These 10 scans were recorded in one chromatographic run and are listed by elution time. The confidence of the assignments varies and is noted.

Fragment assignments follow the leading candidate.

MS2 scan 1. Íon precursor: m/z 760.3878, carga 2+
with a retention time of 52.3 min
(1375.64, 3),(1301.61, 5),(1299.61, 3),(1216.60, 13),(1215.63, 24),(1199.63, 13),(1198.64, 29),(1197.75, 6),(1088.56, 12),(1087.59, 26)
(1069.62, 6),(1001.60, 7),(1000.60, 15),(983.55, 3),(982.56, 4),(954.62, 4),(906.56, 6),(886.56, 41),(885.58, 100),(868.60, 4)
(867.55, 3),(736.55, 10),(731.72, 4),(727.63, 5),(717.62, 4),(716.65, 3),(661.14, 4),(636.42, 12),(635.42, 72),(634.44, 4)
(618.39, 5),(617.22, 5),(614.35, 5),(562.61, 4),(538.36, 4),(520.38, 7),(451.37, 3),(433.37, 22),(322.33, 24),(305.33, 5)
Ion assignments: 322.33 y2 +FR, 451.37 y3 +E, 614.35 y4 +Y, 885.58 y7 +GTL, 1000.60 y8 +D, 1087.59 y9 +S, 433.37 b1 +[+304.2054]-Q, 520.38 b2 +S, 635.42 b3 +D, 906.56 b6 +GTL, 1198.64 b8 +YE, 305.33 y2-NH3, 867.55 y7-H2O, 868.60 y7-NH3, 982.56 y8-H2O, 636.42 b3+i, 886.56 y7+i, 1001.60 y8+i, 1088.56 y9+i, 1199.63 b8+i
Possible peptides:
1. [+304.2054]-QSDGTLYEFR	firm, 99%

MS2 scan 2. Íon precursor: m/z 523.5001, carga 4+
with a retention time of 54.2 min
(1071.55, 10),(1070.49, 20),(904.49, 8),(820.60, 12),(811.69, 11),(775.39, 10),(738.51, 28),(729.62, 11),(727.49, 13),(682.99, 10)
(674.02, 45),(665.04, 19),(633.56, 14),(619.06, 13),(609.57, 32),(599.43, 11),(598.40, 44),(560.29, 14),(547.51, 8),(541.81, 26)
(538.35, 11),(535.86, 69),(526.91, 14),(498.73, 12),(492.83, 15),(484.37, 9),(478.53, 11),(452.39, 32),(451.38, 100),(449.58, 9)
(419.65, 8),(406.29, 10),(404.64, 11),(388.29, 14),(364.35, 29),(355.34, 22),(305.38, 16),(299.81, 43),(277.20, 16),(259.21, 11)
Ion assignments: 451.38 y1 +K[+304.2054], 598.40 y2 +M[+15.9949], 299.81 y2^2, 727.49 y3 +E, 364.35 y3^2, 633.56 y7^2, 820.60 y11^2, 682.99 b9^2, 478.53 b6-H2O^2, 1070.49 b7-H2O, 535.86 b7-H2O^2, 609.57 b8-H2O^2, 674.02 b9-H2O^2, 738.51 b10-H2O^2, 599.43 y2+i, 1071.55 b7-H2O+i
Possible peptides:
1. [+304.2054]-M[+15.9949]TGSEFDFEEM[+15.9949]K[+304.2054]	good, 90%

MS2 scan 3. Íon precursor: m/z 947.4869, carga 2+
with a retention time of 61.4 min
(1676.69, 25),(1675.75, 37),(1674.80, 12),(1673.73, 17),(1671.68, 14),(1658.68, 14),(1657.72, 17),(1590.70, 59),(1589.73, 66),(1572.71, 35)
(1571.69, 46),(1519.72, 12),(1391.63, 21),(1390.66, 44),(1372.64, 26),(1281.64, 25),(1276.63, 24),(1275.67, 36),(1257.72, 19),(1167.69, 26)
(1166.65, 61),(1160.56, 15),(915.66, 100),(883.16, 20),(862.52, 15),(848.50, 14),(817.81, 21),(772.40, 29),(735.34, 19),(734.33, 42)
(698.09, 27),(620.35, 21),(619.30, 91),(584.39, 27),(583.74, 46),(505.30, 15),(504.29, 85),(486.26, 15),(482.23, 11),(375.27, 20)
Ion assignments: 375.27 y3 +EAR, 848.50 b6, 1519.72 b13, 486.26 y4-NH3, 1160.56 b10-H2O
Possible peptides:
1. [+304.2054]-ATAENGATASGRQEAR	tentative, 60%

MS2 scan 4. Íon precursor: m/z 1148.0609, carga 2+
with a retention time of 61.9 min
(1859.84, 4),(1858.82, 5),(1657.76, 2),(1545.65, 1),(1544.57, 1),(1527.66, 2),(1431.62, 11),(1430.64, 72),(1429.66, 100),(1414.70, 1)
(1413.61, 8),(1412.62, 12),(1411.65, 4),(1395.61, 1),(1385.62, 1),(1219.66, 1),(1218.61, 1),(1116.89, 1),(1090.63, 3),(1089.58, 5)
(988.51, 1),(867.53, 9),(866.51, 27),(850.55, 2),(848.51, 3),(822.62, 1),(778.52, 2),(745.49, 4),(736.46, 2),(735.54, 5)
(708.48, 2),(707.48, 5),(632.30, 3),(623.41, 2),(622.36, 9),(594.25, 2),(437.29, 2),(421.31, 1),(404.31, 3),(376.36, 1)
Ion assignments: nothing assigned
Possible peptides: unassigned

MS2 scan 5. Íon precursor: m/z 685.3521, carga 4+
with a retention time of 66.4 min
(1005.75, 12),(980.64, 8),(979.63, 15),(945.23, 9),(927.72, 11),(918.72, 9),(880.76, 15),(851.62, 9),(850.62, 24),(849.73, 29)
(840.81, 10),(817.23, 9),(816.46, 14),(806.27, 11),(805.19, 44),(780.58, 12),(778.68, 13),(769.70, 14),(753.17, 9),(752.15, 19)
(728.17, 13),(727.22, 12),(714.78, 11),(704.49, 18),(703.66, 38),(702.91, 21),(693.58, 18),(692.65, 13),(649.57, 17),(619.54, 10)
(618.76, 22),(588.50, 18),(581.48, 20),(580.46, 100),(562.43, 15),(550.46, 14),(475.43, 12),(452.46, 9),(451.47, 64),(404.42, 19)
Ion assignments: nothing assigned
Possible peptides: unassigned

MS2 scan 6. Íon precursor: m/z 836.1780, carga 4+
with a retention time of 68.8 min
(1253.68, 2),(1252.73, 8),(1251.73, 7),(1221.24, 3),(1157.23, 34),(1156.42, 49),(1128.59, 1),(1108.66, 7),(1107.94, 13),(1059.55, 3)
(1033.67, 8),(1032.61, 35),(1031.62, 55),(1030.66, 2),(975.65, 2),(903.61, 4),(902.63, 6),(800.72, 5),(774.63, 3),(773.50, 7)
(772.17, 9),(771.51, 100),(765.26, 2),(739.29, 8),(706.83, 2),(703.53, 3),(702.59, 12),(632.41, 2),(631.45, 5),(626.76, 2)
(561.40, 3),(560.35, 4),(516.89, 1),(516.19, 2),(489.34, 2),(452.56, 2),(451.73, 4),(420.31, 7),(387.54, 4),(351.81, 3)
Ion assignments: 1107.94 y21^2, 1156.42 y22^2 +P, 771.51 y22^3, 489.34 b2 +[+304.2054]-AL, 560.35 b3 +A, 631.45 b4 +A, 702.59 b5 +A, 773.50 b6 +A, 902.63 b7 +E, 1031.62 b8 +E, 1128.59 b9 +P, 632.41 b4+i, 703.53 b5+i, 903.61 b7+i, 1032.61 b8+i
Possible peptides:
1. [+304.2054]-ALAAAAEEPPPADTPAASVSAFDLGEQRER	good, 90%

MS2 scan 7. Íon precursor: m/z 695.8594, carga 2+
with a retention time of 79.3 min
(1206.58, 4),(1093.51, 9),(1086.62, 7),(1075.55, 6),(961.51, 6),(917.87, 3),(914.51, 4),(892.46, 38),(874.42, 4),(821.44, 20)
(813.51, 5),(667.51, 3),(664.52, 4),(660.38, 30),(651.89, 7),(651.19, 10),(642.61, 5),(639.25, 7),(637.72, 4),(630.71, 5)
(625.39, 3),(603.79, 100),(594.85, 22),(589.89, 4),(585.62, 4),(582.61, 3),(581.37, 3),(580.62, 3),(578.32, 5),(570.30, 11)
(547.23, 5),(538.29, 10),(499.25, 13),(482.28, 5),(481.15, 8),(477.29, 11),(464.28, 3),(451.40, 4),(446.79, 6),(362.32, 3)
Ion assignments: nothing assigned
Possible peptides: no reliable match

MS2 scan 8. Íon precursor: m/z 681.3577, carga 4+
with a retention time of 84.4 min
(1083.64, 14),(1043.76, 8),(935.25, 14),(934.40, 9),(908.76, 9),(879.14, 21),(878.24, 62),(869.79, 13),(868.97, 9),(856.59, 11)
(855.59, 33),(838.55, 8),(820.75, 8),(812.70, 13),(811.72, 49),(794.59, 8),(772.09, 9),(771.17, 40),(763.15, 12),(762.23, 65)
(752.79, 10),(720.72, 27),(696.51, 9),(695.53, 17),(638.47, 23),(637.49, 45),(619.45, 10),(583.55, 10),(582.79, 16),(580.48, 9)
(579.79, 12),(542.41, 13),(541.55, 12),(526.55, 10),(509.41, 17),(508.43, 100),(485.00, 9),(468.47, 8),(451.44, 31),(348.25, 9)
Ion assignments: nothing assigned
Possible peptides: unknown

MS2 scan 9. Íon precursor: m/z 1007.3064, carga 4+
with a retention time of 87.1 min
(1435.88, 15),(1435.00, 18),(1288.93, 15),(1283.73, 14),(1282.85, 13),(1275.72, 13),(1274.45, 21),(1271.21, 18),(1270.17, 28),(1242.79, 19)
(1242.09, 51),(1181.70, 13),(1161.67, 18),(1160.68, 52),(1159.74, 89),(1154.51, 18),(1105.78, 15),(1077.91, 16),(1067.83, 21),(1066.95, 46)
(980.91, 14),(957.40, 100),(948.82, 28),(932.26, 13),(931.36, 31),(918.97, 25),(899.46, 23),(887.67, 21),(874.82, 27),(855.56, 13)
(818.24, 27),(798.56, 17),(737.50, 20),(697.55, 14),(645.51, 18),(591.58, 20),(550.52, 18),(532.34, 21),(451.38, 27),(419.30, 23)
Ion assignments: nothing assigned
Possible peptides: no reliable match

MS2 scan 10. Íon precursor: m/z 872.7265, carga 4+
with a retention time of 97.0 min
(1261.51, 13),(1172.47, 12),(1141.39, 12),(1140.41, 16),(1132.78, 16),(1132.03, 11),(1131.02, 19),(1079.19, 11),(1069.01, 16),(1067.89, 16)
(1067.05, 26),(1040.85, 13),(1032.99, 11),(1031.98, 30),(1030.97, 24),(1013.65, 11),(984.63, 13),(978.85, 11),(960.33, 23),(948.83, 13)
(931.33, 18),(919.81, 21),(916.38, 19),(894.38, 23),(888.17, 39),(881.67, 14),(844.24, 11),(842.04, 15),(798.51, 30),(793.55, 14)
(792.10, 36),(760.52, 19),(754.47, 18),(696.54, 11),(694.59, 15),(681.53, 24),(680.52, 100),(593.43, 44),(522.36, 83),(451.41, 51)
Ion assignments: nothing assigned
Possible peptides: no reliable match

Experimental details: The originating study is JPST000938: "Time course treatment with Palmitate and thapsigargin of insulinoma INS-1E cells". The sample was obtained from Rattus rattus. Sample conditions: material: INS-1E insulinoma cells; strain: INS-1E. Peptides were produced with trypsin as the protease. Spectra from LTQ Orbitrap Velos, fragmentation method CID. Fragments were measured at unit resolution, so match them within 0.5 m/z.